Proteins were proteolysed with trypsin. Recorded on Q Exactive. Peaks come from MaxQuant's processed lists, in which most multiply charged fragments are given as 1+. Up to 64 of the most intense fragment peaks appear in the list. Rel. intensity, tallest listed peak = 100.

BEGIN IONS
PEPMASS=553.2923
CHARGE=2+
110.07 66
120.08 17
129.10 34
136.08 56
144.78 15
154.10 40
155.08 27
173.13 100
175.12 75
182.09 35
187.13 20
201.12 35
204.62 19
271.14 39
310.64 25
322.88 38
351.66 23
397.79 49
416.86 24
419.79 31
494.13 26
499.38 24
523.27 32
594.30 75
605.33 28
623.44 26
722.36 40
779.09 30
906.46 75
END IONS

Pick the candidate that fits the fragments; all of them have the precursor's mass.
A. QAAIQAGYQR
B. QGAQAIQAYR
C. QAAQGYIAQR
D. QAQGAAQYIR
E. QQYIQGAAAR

QAAIQAGYQR, option A. b and y ions that find a matching peak: 5 for A, 1 for B, 3 for C, 2 for D and 1 for E.

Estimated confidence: almost certain
Peak labels: immonium Y = 136.08; y1+ = 175.12; b2-H2O+ = 182.09; b3+ = 271.14; y4+ = 523.27; y5+ = 594.30; y6+ = 722.36